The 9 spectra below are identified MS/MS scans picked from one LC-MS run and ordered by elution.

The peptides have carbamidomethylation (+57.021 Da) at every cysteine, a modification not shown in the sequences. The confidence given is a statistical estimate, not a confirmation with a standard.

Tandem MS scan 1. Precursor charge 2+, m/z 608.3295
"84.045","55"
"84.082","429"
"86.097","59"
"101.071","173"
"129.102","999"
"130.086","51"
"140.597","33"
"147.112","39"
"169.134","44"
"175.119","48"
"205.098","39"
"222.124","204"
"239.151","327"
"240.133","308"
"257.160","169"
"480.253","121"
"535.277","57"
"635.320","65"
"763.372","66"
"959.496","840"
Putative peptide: KQPVQTCNLK
Reliability: probable, 90%
Modified residues: only the fixed ones
Formula: C51H90N16O16S
Monoisotopic mass: 1214.6441 Da
Residues the ladder does not order: K1-Q2, P3-V4, T6-L9
Fragment ions:
- 129.102: y1-H2O
- 959.496: y8
- 84.082: immonium K-NH3
- 239.151: b2-H2O
- 240.133: b2-NH3
- 101.071: immonium Q
- 257.160: b2
- 480.253: y8(2+)
- 763.372: y6
- 635.320: y5
- 86.097: immonium L/I
- 535.277: b9(2+)
- 84.045: immonium Q-NH3
- 130.086: y1-NH3
- 147.112: y1

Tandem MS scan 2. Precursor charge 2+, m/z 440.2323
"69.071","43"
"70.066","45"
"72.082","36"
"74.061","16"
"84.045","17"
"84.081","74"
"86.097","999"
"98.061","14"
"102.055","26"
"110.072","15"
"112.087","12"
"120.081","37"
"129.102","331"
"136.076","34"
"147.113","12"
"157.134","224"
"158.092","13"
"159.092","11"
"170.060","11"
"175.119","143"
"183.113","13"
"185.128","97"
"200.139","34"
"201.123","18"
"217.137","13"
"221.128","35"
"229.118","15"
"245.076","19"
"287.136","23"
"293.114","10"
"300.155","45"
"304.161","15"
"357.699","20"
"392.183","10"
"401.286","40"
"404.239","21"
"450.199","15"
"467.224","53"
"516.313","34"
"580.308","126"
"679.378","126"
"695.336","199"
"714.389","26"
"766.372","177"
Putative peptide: IADLYER
Reliability: confident, 99%
Modified residues: none
Formula: C39H62N10O13
Monoisotopic mass: 878.4498 Da
Residues the ladder does not order: none
Fragment ions:
- 86.097: immonium L/I
- 157.134: a2
- 695.336: y5
- 766.372: y6
- 175.119: y1
- 580.308: y4
- 185.128: b2
- 467.224: y3
- 300.155: b3
- 136.076: immonium Y
- 102.055: immonium E
- 287.136: y2-NH3
- 201.123: DL-CO internal
- 84.045: immonium E-H2O
- 229.118: DL internal
- 450.199: y3-NH3
- 304.161: y2
- 158.092: y1-NH3
- 112.087: immonium R-NH3
- 392.183: DLY internal
- 293.114: YE internal

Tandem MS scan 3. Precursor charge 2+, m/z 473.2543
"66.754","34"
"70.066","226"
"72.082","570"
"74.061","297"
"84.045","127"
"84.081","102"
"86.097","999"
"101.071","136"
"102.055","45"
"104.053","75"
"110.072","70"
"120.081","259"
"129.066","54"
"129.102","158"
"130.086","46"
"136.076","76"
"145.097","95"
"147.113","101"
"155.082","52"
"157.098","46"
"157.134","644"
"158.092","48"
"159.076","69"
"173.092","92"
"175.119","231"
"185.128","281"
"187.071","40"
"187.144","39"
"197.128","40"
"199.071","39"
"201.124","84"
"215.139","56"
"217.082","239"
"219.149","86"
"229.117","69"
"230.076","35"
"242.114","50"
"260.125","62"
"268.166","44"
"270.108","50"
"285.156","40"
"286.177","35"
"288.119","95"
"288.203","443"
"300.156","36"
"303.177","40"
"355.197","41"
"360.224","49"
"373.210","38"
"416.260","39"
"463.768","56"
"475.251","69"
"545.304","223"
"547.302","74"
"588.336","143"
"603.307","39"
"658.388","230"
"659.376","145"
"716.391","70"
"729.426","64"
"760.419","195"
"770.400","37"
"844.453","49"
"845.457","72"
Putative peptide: SEALEQLR
Reliability: confident, 99%
Modified residues: none
Formula: C39H68N12O15
Monoisotopic mass: 944.4927 Da
Residues the ladder does not order: S1-E2
Fragment ions:
- 86.097: immonium L/I
- 288.203: y2
- 217.082: b2
- 175.119: y1
- 658.388: y5
- 545.304: y4
- 101.071: immonium Q
- 84.045: immonium E-H2O
- 288.119: b3
- 729.426: y6
- 260.125: a3
- 270.108: b3-H2O
- 158.092: y1-NH3
- 102.055: immonium E
- 199.071: b2-H2O
- 416.260: y3

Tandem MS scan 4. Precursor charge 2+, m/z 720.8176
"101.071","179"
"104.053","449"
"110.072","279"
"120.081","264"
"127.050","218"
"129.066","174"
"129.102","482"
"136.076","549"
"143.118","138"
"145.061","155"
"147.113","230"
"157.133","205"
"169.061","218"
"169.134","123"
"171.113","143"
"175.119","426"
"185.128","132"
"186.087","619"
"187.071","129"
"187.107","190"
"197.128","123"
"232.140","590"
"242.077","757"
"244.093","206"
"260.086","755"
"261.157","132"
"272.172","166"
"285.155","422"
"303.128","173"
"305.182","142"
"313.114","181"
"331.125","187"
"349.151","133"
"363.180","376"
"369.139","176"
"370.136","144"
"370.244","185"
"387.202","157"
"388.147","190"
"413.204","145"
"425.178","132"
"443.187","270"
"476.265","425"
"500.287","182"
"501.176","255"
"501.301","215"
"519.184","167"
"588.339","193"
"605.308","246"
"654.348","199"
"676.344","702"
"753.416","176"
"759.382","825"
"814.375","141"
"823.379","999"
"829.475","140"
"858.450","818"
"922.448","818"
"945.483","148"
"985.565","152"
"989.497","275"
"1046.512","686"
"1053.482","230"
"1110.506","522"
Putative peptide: GSDAGMVM[Oxidation]AELMGR
Reliability: confident, 99%
Modified residues: oxidation on M8
Formula: C56H97N17O21S3
Monoisotopic mass: 1439.6207 Da
Residues the ladder does not order: G1-S2
Fragment ions:
- 823.379: y7
- 759.382: y7-CH4SO
- 922.448: y8
- 858.450: y8-CH4SO
- 242.077: b3-H2O
- 260.086: b3
- 676.344: y6
- 1046.512: y10-CH4SO
- 232.140: y2
- 1110.506: y10
- 104.053: immonium M
- 175.119: y1
- 476.265: y4
- 363.180: y3
- 989.497: y9-CH4SO
- 501.176: b6-H2O
- 605.308: y5
- 1053.482: y9
- 127.050: b2-H2O
- 244.093: DAG internal
- 388.147: b5
- 331.125: b4
- 313.114: b4-H2O
- 101.071: AG-CO internal
- 129.066: AG internal
- 303.128: a4
- 519.184: b6
- 145.061: b2
- 370.136: b5-H2O
- 187.071: DA internal

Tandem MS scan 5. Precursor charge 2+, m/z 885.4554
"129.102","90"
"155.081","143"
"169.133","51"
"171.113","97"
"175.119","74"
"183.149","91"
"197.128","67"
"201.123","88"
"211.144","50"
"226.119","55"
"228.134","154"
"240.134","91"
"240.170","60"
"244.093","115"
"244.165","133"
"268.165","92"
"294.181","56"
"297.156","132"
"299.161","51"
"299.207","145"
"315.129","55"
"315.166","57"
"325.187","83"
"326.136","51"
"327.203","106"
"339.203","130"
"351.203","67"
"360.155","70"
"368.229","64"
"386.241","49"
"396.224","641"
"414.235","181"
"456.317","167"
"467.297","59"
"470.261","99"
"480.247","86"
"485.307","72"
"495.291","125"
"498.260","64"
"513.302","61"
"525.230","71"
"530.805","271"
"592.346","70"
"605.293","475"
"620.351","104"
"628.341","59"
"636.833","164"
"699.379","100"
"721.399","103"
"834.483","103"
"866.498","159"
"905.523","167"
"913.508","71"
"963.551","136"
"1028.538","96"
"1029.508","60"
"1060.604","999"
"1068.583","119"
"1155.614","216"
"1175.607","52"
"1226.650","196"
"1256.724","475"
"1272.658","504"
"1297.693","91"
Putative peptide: TEGPLPFDTLAANAGAPK
Reliability: probable, 90%
Modified residues: none
Formula: C79H124N20O26
Monoisotopic mass: 1768.8996 Da
Residues the ladder does not order: T1-L5, T9-L10, A12-A16, P17-K18
Fragment ions:
- 1272.658: y13
- 636.833: y13(2+)
- 244.165: y2
- 699.379: y8
- 470.261: a5
- 1028.538: y11
- 129.102: y1-H2O
- 480.247: b5-H2O
- 913.508: y10
- 498.260: b5
- 628.341: y7
- 1175.607: y12
Likely co-fragmented peptide: AVGVSVPVPPPPTDPIVK (2+), giving b2 171.113, b3 228.134, b4 327.203, b5 414.235, y4 456.317, b6 513.302, y8 866.498, y9 963.551, y10 1060.604, y12 1256.724

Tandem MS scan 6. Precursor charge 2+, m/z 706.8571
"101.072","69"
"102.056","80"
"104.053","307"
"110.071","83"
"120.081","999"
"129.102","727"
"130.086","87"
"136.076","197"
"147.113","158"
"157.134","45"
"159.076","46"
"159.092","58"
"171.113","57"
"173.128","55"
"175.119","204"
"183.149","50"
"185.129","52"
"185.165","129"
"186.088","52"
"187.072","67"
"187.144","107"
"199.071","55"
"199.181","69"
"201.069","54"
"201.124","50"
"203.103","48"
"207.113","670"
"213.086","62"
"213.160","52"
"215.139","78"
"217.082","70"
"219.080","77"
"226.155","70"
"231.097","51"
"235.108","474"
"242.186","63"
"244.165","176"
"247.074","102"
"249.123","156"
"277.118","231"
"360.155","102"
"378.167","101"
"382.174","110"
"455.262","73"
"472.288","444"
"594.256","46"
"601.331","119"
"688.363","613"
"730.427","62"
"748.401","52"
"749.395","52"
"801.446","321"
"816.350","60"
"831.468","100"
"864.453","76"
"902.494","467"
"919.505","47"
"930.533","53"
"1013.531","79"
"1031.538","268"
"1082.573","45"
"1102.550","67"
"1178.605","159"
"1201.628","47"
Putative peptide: SFFETLSEPLSR
Reliability: confident, 99%
Modified residues: none
Formula: C64H97N15O21
Monoisotopic mass: 1411.6983 Da
Residues the ladder does not order: S1-F2, P9-S11
Fragment ions:
- 120.081: immonium F
- 207.113: a2
- 688.363: y6
- 235.108: b2
- 902.494: y8
- 472.288: y4
- 801.446: y7
- 1031.538: y9
- 277.118: FE internal
- 175.119: y1
- 1178.605: y10
- 249.123: FE-CO internal
- 601.331: y5
- 382.174: b3
- 187.144: TL-CO internal
- 360.155: FET-H2O internal
- 378.167: FET internal
- 102.056: immonium E
- 1013.531: y9-H2O
- 215.139: TL internal
- 455.262: y4-NH3
- 217.082: SE internal
- 213.086: ET-H2O internal
- 199.071: SE-H2O internal
- 173.128: LS-CO internal
- 231.097: ET internal
- 201.124: LS internal
- 203.103: ET-CO internal
- 594.256: b5-H2O

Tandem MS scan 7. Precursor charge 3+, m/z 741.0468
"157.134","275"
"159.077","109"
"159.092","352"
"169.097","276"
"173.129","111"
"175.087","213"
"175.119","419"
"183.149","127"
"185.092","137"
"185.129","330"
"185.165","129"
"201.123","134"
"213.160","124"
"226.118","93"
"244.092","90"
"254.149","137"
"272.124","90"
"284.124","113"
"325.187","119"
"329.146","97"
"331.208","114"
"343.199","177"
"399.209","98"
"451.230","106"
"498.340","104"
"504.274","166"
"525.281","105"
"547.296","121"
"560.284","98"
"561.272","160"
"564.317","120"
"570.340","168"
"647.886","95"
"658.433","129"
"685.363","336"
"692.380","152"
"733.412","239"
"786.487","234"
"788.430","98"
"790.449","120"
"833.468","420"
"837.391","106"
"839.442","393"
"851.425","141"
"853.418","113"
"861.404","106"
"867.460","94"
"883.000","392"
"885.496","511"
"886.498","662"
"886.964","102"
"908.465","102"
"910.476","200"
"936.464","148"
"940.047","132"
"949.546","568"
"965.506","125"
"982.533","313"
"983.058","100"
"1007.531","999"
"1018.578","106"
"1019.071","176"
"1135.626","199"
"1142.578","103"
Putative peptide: VKDPALAGDLSM[Oxidation]PAFQIFER
Reliability: probable, 90%
Modified residues: oxidation on M12
Formula: C100H157N25O30S
Monoisotopic mass: 2220.1249 Da
Residues the ladder does not order: V1-D3, P4-D9, L10-M12, F18-E19
Fragment ions:
- 1007.531: y8
- 175.119: y1
- 839.442: y6
- 910.476: y7
- 343.199: b3
- 504.274: y8(2+)
- 692.380: y5
- 547.296: y4-NH3
- 564.317: y4
- 325.187: b3-H2O
- 284.124: DPA internal
- 451.230: y3
- 525.281: b11-H2O(2+)
- 867.460: b9
- 226.118: y3(2+)
- 244.092: AGD internal

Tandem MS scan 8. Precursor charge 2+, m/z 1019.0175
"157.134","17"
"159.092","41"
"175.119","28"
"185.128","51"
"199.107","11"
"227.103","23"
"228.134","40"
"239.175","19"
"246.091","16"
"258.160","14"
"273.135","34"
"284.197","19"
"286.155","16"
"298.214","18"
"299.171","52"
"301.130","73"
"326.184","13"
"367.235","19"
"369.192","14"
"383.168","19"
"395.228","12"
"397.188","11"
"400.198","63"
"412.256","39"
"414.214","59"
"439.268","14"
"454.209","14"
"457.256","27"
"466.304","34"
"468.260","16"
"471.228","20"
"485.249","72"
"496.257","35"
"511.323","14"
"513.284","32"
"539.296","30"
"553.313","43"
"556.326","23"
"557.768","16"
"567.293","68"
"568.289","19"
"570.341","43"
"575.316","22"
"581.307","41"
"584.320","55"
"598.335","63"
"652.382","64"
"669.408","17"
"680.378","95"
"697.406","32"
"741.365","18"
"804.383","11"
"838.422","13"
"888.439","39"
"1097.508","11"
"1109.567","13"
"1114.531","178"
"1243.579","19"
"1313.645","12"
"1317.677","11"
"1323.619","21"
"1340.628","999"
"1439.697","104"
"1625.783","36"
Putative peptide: LALNWVPEPEFGGFYAAR
Reliability: confident, 99%
Modified residues: none
Formula: C98H137N23O25
Monoisotopic mass: 2036.0156 Da
Residues the ladder does not order: L1-A2, P9-E10, G12-A17
Fragment ions:
- 1340.628: y12
- 1114.531: y10
- 1439.697: y13
- 680.378: b6-NH3
- 301.130: NW internal
- 485.249: ALNW internal
- 598.335: b5
- 400.198: NWV internal
- 414.214: LNW internal
- 299.171: ALN internal
- 185.128: b2
- 570.341: a5
- 159.092: immonium W
- 581.307: b5-NH3
- 228.134: LN internal
- 412.256: b4
- 888.439: y8
- 1625.783: y14
- 273.135: NW-CO internal
- 697.406: b6
- 513.284: LNWV internal
- 175.119: y1
- 227.103: PE internal
- 1243.579: y11
- 741.365: y7
- 298.214: b3
- 669.408: a6
- 157.134: a2
- 286.155: WV internal
- 557.768: y10(2+)
- 258.160: WV-CO internal
- 395.228: b4-NH3
- 199.107: PE-CO internal
- 804.383: y14-H2O(2+)
- 1097.508: y10-NH3

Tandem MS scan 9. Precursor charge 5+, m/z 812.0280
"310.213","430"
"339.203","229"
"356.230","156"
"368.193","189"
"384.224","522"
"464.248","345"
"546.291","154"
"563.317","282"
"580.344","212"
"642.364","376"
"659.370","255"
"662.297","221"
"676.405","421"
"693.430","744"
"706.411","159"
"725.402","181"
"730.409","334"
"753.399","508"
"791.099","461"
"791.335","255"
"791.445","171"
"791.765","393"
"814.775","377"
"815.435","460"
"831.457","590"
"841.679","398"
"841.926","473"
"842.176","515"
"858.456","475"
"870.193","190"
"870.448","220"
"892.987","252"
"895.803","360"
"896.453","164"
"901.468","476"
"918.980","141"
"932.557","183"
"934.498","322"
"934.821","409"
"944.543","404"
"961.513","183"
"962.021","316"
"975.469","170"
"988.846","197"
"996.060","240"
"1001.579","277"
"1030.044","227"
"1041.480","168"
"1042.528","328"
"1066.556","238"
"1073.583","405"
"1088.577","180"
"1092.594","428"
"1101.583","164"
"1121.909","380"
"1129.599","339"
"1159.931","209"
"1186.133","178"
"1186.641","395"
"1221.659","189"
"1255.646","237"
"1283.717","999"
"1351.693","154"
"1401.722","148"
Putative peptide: VLGNPVLPAACYVEMALGAAHHATSGGKPLELTAIELER
Reliability: confident, 99%
Modified residues: only the fixed ones
Formula: C179H291N49O54S2
Monoisotopic mass: 4055.0972 Da
Residues the ladder does not order: V1-N4, P5-V6, P8-A10, G18-A20, A23-G27, P29-L30, E36-R39
Fragment ions:
- 1283.717: y11
- 693.430: b7
- 831.457: y7
- 384.224: b4
- 753.399: y22(3+)
- 901.468: y26(3+)
- 858.456: y25(3+)
- 791.099: y23(3+)
- 310.213: PVL internal
- 1092.594: b11
- 676.405: b7-NH3
- 1073.583: y9
- 944.543: y8
- 1186.641: y23(2+) M+1
- 1121.909: y32(3+)
- 814.775: y24(3+)
- 642.364: y11(2+)
- 464.248: b5-NH3
- 1129.599: y22(2+)
- 730.409: y6
- 934.498: y27(3+)
- 962.021: y18(2+) M+1
- 563.317: b6-NH3
- 659.370: y5
- 892.987: y17(2+)
- 1255.646: b12
- 1030.044: y19(2+)
- 662.297: PAACYV internal
- 580.344: b6
- 988.846: y28(3+)
- 368.193: GNPV internal
- 1221.659: y24(2+)
- 932.557: b10
- 961.513: y18(2+)
- 1186.133: y23(2+)
- 706.411: y12(2+)
- 356.230: a4
- 546.291: y4
- 1351.693: y26(2+)

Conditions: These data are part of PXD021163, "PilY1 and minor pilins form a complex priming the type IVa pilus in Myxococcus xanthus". Derived from Myxococcus xanthus DK 1622. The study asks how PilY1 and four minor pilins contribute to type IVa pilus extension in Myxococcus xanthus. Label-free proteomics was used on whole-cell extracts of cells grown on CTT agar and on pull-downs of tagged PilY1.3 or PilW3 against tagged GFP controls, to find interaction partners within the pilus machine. Conditions of this sample: strain: DK1622 derivative. Proteins were proteolysed with trypsin. MS/MS acquired on Q Exactive.